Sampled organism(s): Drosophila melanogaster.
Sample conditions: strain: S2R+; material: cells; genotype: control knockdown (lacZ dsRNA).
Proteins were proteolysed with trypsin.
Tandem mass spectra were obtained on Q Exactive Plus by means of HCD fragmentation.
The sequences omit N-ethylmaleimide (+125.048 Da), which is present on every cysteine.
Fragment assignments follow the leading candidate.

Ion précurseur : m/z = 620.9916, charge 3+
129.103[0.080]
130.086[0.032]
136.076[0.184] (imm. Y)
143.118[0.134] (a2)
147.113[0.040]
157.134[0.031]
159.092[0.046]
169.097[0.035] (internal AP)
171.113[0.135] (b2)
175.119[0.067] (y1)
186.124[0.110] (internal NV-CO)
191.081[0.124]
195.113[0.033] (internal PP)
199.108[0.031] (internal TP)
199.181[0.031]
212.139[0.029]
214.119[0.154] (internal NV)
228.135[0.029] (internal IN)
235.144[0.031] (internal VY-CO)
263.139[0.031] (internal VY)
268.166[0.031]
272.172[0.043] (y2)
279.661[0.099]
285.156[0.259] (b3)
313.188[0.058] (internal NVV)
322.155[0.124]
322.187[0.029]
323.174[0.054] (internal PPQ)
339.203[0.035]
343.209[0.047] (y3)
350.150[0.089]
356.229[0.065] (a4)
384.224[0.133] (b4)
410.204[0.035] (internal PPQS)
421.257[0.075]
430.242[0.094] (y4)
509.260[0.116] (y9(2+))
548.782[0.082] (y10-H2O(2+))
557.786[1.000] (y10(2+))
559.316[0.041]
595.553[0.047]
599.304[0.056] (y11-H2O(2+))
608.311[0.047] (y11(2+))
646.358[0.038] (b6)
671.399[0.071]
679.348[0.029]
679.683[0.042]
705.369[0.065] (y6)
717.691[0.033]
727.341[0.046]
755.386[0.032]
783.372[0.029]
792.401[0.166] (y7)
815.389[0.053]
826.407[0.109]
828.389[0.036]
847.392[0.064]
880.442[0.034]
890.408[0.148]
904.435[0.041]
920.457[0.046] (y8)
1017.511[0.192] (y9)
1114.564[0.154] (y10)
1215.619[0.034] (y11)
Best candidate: GINVVYTPPQSFQSAPR - 0.99
Monoisotopic mass: 1859.9530 Da; Bonds covered: 13 of 16; Observed mass: 1859.953 Da; Residues whose order the peaks leave open: G1-I2, V5-Y6, F12-Q13